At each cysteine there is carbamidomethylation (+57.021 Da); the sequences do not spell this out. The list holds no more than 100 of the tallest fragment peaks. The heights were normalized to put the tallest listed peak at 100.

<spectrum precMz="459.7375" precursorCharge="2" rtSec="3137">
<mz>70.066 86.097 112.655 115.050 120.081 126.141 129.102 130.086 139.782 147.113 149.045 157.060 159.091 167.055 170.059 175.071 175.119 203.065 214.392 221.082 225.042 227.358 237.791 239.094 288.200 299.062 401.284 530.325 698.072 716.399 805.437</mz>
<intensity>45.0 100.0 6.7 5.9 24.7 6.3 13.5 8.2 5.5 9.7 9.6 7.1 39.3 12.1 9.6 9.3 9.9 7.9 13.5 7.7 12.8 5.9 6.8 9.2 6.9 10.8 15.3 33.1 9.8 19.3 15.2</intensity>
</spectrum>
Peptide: SDWEILR
Probability correct: 0.98
Modified residues: none | Chemical formula: C41H63N11O13 | Error: -0.3 ppm | Bonds covered: 5 of 6 | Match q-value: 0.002 | Order taken from the database: S1-D2
Assigned peaks: [(86.097, "immonium L/I"), (159.091, "immonium W"), (175.071, "a(2)"), (175.119, "y(1)"), (203.065, "b(2)"), (288.200, "y(2)"), (401.284, "y(3)"), (530.325, "y(4)"), (716.399, "y(5)")]

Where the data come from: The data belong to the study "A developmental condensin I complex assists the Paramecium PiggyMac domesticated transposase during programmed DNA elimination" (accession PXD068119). The biological source of the sample is Paramecium tetraurelia. The digesting enzyme was trypsin. Data acquired on timsTOF Pro 2.